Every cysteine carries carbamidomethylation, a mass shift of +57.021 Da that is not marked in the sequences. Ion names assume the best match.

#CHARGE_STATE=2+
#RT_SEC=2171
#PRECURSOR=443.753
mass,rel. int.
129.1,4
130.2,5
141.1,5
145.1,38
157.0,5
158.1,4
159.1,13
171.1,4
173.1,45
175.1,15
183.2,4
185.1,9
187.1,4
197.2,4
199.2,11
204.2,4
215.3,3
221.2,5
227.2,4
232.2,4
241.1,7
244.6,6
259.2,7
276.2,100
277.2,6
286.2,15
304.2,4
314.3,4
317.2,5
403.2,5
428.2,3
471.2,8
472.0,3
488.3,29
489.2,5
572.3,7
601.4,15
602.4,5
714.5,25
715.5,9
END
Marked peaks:
m/z 175.1: y1
m/z 276.2: y2
m/z 488.3: y4
m/z 244.6: y4²⁺
m/z 601.4: y5
m/z 714.5: y6
m/z 173.1: b2
m/z 286.2: b3
m/z 157.0: y1-H2O
m/z 259.2: y2-NH3
m/z 471.2: y4-NH3
m/z 145.1: a2
m/z 472.0: y4-NH3+i
m/z 489.2: y4+i
m/z 602.4: y5+i
m/z 715.5: y6+i
Match: TALLPDTR
Est. probability: 99%
Mods: none; Monoisotopic mass: 885.4920 Da; Matched intensity: 72%; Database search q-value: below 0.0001; Measured neutral mass: 885.491 Da

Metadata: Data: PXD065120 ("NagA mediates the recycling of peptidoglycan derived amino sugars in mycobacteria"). Sample origin: Mycolicibacterium smegmatis. Sample conditions: material: whole cells; medium: Middlebrook 7H9; time: mid-exponential phase (OD600 0.8); genotype: wild type. Protein cleavage by trypsin. Instrument for these spectra: Orbitrap Fusion. MS2 resolution: low (0.5 m/z tolerance).